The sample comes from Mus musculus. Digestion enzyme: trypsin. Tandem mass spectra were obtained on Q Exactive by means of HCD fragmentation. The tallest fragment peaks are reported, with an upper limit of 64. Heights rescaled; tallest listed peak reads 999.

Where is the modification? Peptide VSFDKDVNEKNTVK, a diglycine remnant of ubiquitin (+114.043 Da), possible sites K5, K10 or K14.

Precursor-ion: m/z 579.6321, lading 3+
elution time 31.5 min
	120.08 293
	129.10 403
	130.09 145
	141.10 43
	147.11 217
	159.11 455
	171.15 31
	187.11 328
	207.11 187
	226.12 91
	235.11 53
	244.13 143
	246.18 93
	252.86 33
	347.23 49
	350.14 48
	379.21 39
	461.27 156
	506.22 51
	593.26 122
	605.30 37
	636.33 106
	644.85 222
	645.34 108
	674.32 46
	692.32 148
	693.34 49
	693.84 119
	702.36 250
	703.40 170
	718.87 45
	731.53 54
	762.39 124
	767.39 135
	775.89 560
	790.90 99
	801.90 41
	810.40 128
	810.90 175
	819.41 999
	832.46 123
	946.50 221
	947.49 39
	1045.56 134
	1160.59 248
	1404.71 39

The fragment evidence, y1 at 147.11, y2 at 246.18 and y3 at 347.23, agrees with K10 but not with K14. Judged by y5 at 703.40, y7 at 946.50 and y9 at 1160.59, the fit is to K10 and not to K5. K10 is the modified position, so the peptide reads VSFDKDVNEK[+114.0429]NTVK.

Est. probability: 99%
Explained peaks: immonium F at 120.08, y1-H2O at 129.10, y1-NH3 at 130.09, y1 at 147.11, a2 at 159.11, b2 at 187.11, SF-CO internal at 207.11, SF internal at 235.11, DK internal at 244.13, y2 at 246.18, y3 at 347.23, SFD internal at 350.14, y4 at 461.27, FDKD internal at 506.22, y10-NH3^2 at 636.33, y10^2 at 644.85, b6-H2O at 674.32, b6 at 692.32, y11-NH3^2 at 693.84, y11^2 at 702.36, y5 at 703.40, y12-NH3^2 at 767.39, y12^2 at 775.89, y13-H2O^2 at 810.40, y13-NH3^2 at 810.90, y13^2 at 819.41, y6 at 832.46, y7 at 946.50, y8 at 1045.56, y9 at 1160.59